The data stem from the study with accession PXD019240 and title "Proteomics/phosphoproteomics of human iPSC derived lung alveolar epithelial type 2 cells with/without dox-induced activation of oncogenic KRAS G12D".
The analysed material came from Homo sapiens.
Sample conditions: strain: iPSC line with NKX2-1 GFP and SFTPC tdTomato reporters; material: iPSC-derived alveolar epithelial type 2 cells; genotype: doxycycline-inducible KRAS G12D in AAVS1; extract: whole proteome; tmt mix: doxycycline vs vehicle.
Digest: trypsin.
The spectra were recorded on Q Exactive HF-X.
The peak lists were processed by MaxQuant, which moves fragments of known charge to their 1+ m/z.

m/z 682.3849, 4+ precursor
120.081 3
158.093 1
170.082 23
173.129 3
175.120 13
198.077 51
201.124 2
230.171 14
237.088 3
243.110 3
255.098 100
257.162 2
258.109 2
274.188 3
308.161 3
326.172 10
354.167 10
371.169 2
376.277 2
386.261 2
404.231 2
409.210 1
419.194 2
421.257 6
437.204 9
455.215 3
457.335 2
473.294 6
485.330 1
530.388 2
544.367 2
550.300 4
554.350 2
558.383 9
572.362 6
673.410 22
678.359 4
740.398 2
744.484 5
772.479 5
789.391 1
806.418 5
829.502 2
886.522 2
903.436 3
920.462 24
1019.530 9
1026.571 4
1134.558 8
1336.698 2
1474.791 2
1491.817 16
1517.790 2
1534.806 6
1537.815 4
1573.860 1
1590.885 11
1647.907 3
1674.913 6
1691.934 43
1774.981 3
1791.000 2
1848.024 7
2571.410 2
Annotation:
- y1 +K[TMT6plex], 376.277
- y4 +GFC[Carbamidomethyl], 740.398
- b9, 1774.981
- F immonium, 120.081
- intact tag, 230.171
Call: [TMT6plex]-YK[TMT6plex]SEGK[TMT6plex]C[Carbamidomethyl]FSVLGFC[Carbamidomethyl]K[TMT6plex] (tentative)